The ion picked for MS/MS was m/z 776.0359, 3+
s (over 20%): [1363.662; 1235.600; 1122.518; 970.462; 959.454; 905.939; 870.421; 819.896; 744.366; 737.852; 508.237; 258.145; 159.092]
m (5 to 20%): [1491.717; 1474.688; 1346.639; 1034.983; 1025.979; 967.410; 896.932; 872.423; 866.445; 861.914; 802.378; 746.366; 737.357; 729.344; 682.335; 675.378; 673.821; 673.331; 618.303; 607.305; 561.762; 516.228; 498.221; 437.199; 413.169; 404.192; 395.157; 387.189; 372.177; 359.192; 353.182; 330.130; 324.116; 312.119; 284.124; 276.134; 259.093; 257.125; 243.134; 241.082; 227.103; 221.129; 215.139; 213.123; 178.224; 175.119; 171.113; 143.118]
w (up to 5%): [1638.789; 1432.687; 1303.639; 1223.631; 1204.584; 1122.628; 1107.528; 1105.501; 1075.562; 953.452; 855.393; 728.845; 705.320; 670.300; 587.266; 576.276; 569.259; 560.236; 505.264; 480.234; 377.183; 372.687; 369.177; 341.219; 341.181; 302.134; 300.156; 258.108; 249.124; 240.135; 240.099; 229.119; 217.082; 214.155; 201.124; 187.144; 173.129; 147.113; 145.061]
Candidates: {"SGLEEATFQQIYSQHVALC[+45.9877]R": "99%"}
Formula: C100H156N28O32S2; Calculated monoisotopic mass: 2325.0882 Da; Mass error: -1.0 ppm; Bond coverage: 18 of 19; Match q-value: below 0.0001; Observed mass: 2325.086 Da; Order taken from the database: S1-G2
Matched peaks:
- 175.119: y1+
- 324.116: y2+
- 437.199: y3+
- 508.237: y4+
- 607.305: y5+
- 744.366: y6+
- 372.687: y6++
- 872.423: y7+
- 959.454: y8+
- 480.234: y8++
- 1122.518: y9+
- 561.762: y9++
- 1235.600: y10+
- 618.303: y10++
- 1363.662: y11+
- 682.335: y11++
- 1491.717: y12+
- 746.366: y12++
- 1638.789: y13+
- 819.896: y13++
- 870.421: y14++
- 905.939: y15++
- 970.462: y16++
- 1034.983: y17++
- 145.061: b2+
- 258.145: b3+
- 387.189: b4+
- 516.228: b5+
- 587.266: b6+
- 1204.584: b11+
- 855.393: y7-NH3+
- 1105.501: y9-NH3+
- 1346.639: y11-NH3+
- 673.331: y11-H2O++
- 673.821: y11-NH3++
- 1474.688: y12-NH3+
- 737.357: y12-H2O++
- 737.852: y12-NH3++
- 861.914: y14-NH3++
- 896.932: y15-H2O++
- 1025.979: y17-H2O++
- 240.135: b3-H2O+
- 369.177: b4-H2O+
- 498.221: b5-H2O+
- 569.259: b6-H2O+
- 670.300: b7-H2O+
- 359.192: a4+
- 143.118: internal-GL-CO
- 171.113: internal-GL
- 215.139: internal-LE-CO
- 221.129: internal-TF-CO
- 241.082: internal-EE-H2O
- 243.134: internal-LE
- 249.124: internal-TF
- 257.125: internal-QQ
- 259.093: internal-EE
- 276.134: internal-FQ
- 284.124: internal-EAT-H2O
- 300.156: internal-GLE
- 302.134: internal-EAT
- 312.119: internal-EEA-H2O
- 330.130: internal-EEA
- 372.177: internal-LEE
- 377.183: internal-TFQ
- 404.192: internal-FQQ

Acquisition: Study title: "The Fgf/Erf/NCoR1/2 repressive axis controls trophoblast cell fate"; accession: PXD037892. The sample was sourced from Mus musculus. Digestion was done with trypsin. Peptide fragmentation: HCD.